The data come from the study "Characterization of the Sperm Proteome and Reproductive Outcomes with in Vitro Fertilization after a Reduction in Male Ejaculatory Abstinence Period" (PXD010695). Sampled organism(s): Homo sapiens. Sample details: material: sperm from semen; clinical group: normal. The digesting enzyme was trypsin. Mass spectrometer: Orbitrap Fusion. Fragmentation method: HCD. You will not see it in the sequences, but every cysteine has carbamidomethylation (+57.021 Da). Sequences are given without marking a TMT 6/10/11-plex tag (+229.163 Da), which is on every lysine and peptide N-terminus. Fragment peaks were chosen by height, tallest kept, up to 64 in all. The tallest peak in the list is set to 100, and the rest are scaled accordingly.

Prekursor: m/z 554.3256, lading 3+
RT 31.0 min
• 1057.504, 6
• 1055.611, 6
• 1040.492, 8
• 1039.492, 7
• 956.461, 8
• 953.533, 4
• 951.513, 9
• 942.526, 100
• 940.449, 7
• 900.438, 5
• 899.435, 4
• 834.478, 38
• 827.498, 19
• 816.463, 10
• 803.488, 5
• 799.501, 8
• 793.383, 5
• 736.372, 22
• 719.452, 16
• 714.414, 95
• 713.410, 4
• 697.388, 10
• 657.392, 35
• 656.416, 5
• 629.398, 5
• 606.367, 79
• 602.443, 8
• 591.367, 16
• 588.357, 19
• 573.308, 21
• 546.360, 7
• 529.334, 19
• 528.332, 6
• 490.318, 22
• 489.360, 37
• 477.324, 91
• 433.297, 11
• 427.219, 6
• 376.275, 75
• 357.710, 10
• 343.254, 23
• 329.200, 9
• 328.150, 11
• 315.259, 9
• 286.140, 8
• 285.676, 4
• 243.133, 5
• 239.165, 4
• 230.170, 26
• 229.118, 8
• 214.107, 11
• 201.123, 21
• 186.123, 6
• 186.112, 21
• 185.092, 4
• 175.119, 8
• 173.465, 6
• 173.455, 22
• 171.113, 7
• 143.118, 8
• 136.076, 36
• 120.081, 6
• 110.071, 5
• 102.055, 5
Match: IWQGIDIETK
Match confidence: confident, 99%
Chemical formula: C71[13C]8H127N15[15N]2O21
Error: -3.1 ppm
Intensity explained: 66%
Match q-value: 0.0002
Protein match: Calcineurin B homologous protein 3 (TESC, Q96BS2)
Position in protein: 190-199
Order taken from the database: none
Assigned peaks: 376.275 y1+; 477.324 y2+; 239.165 y2++; 606.367 y3+; 719.452 y4+; 834.478 y5+; 343.254 b1+; 529.334 b2+; 657.392 b3+; 714.414 b4+; 827.498 b5+; 942.526 b6+; 1055.611 b7+; 588.357 y3-H2O+; 816.463 y5-H2O+; 697.388 b4-NH3+; 315.259 a1+; 629.398 a3+; 799.501 a5+; 143.118 int. GI-CO; 171.113 int. GI; 201.123 int. ID-CO; 229.118 int. ID; 243.133 int. IE; 286.140 int. GID; 102.055 imm. E; 230.170 intact tag